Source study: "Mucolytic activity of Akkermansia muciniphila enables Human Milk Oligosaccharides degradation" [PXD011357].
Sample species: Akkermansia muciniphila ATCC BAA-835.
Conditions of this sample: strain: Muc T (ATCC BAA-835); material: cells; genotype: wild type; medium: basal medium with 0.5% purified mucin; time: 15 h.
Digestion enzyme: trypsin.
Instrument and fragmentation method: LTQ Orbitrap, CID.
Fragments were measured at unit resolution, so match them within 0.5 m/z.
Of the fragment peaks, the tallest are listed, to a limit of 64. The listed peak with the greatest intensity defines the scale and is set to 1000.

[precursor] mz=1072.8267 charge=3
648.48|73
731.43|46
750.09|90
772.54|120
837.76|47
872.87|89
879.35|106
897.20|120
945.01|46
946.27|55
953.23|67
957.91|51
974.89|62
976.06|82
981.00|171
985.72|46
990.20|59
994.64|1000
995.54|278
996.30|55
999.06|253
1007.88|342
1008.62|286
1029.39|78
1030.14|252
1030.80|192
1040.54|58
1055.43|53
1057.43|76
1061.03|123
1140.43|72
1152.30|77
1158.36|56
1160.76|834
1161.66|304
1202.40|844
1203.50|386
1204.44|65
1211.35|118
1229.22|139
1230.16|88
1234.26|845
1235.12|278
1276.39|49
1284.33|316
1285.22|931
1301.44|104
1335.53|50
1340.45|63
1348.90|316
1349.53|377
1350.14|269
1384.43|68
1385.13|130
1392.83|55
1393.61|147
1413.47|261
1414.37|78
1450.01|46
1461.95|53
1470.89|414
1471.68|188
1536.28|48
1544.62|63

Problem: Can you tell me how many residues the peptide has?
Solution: The peptide has 31 residues.

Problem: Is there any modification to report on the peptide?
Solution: Yes. The peptide carries the following: carbamidomethylation on C9.

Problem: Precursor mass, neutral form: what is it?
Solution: 3215.458 Da, i.e. (m/z − 1.00728) × 3.

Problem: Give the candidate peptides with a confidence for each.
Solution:
  FEDGAETFC(cam)TAPFAEGGKVPEGGMAIDIGDK	99%

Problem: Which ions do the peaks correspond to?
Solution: 731.43: y7; 750.09: b7; 772.54: y16^2+; 872.87: y18^2+; 879.35: b8-H2O; 897.20: b8; 946.27: y19^2+; 981.00: y29^3+; 994.64: y20^2+; 999.06: b19-H2O^2+; 1007.88: b19^2+; 1030.14: y21^2+; 1057.43: b9; 1158.36: b10; 1160.76: y23^2+; 1202.40: y12; 1203.50: y12 isotope; 1211.35: b11-H2O; 1234.26: y24^2+; 1284.33: y25^2+; 1301.44: y13; 1335.53: b26^2+; 1349.53: y26^2+; 1385.13: y27^2+; 1413.47: y28^2+; 1470.89: y29^2+; 1544.62: b14

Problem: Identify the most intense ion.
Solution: The ion at m/z 994.64 is y20^2+, corresponding to the last 20 residues (PFAEGGKVPEGGMAIDIGDK), charge 2+.

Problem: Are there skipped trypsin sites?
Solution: Cleavage was missed after K18, for a total of 1.

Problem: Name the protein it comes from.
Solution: Phosphoglycerate kinase (pgk, B2UKW8), residues 273 to 303.

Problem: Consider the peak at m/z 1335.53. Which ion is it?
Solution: It is b26^2+ at m/z 1335.53: the first 26 residues (FEDGAETFCTAPFAEGGKVPEGGMAI), charge 2+.